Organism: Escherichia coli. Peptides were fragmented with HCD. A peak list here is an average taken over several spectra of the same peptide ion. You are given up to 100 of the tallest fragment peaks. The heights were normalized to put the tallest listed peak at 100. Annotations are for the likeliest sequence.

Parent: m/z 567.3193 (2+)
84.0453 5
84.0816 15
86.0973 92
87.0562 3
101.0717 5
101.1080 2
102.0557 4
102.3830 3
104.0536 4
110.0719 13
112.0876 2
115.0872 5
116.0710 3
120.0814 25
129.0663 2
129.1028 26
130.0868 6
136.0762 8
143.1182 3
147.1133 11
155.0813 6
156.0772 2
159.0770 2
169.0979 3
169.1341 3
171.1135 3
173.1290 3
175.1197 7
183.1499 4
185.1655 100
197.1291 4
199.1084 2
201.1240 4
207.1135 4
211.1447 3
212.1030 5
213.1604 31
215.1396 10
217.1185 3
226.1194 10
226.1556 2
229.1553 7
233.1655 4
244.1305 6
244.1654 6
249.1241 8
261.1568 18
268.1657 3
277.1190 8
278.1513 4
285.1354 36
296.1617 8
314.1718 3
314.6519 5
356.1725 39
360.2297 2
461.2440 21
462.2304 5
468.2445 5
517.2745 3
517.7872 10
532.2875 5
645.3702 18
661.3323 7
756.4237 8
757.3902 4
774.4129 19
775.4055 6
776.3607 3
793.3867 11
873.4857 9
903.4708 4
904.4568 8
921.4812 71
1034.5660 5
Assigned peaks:
147.1133: y1+ +K
261.1568: y2+ +N
532.2875: y4+ +RD
645.3702: y5+ +I
774.4129: y6+ +E
921.4812: y7+ +F
461.2440: y7++
1034.5660: y8+ +I
517.7872: y8++
213.1604: b2+ +VI
360.2297: b3+ +F
873.4857: b7+
129.1028: y1-H2O+
130.0868: y1-NH3+
244.1305: y2-NH3+
757.3902: y6-NH3+
903.4708: y7-H2O+
904.4568: y7-NH3+
185.1655: a2+
249.1241: int. FE-CO
277.1190: int. FE
84.0453: Imm-E-H2O
84.0816: Imm-K-NH3
86.0973: Imm-L/I
87.0562: Imm-N
101.1080: Imm-K
102.0557: Imm-E
112.0876: Imm-R-NH3
120.0814: Imm-F
775.4055: y6+ isotope
Best candidate: VIFEIRDNK
Confidence: 99%
Competing matches: none
Modified residues: none
Matched intensity: 66%
Taxon: Escherichia coli
Stretches of unproven order: R6-D7